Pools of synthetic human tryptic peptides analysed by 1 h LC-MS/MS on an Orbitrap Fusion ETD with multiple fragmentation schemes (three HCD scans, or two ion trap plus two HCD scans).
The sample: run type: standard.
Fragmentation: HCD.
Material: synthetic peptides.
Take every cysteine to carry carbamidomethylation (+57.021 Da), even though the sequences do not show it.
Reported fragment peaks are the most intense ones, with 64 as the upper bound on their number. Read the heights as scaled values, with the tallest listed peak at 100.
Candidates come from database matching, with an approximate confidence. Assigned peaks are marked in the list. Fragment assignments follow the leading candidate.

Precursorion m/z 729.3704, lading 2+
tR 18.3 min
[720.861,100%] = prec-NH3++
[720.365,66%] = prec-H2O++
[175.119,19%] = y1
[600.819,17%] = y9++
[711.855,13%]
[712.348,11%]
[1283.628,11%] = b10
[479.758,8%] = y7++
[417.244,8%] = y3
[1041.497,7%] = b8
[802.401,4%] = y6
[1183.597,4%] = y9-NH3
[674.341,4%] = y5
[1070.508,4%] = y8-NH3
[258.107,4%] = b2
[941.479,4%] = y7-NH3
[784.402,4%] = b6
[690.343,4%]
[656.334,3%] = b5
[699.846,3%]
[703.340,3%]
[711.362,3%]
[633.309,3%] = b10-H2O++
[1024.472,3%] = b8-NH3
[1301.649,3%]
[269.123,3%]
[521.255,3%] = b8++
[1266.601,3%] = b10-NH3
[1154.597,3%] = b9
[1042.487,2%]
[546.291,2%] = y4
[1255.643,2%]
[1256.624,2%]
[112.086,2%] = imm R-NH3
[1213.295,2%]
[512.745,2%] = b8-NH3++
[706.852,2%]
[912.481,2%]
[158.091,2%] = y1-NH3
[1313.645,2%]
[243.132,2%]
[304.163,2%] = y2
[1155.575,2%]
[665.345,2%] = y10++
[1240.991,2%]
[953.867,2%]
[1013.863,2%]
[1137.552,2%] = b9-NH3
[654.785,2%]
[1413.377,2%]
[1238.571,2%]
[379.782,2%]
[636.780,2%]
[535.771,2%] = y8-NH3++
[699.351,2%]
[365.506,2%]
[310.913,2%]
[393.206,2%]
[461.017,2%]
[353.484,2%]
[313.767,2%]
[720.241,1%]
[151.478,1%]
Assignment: QELERQQELER (prob. 99%)
Modifications: none
Chemical formula: C59H100N20O23
Monoisotopic mass: 1456.7270 Da
Intensity explained: 77%
Precursor neutral mass: 1456.726 Da
Residues the ladder does not order: L3-E4